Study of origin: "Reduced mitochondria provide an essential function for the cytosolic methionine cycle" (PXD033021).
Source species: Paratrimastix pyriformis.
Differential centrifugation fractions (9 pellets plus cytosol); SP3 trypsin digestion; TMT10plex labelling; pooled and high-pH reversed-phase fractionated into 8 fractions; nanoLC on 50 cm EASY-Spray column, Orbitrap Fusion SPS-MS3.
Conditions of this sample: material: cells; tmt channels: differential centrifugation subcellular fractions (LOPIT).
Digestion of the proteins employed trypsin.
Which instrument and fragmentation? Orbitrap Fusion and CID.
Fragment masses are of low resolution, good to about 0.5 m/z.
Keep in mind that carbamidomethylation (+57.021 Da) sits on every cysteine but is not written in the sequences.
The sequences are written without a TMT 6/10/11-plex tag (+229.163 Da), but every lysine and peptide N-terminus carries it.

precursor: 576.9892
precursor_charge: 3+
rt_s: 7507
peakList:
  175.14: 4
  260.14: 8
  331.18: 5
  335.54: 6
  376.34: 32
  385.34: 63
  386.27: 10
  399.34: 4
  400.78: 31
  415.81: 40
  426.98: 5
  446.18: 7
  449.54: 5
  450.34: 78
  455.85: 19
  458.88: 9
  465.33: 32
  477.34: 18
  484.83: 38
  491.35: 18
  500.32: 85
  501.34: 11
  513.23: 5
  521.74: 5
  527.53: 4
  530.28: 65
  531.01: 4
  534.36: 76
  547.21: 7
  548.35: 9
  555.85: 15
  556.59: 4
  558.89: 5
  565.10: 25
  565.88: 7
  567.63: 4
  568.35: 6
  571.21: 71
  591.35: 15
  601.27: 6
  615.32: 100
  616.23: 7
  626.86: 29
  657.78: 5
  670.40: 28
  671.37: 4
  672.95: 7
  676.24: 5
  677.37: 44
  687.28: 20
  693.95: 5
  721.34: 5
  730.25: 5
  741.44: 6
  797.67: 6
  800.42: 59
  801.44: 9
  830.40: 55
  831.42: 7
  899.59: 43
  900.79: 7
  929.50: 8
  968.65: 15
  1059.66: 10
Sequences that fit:
1) QTDLLVCVADPLR, 99%
Modifications: only the fixed ones | Formula: C72[13C]4H130N19[15N]O23S | Monoisotopic mass: 1727.9443 Da | Backbone bonds with an ion: 8 of 12 | Protein match: Cobalamin synthesis protein P47K (PAPYR_6463, A0ABQ8UME8) | Precursor neutral mass: 1727.946 Da | Order not shown by the fragments: Q1-L4, V8-A9
Fragment assignments: y1 (175.14), y3 (385.34), y3 13C (386.27), y7(2+) (415.81), b6(2+) (450.34), y8(2+) (465.33), y4 (500.32), y4 13C (501.34), b7(2+) (530.28), b9(2+) (615.32), y11-H2O(2+) (626.86), y6 (670.40), y6 13C (671.37), b10(2+) (672.95), b4 (687.28), b11(2+) (721.34), b5 (800.42), b5 13C (801.44), y7 (830.40), y7 13C (831.42), b6 (899.59), b6 13C (900.79), y8 (929.50), b7 (1059.66)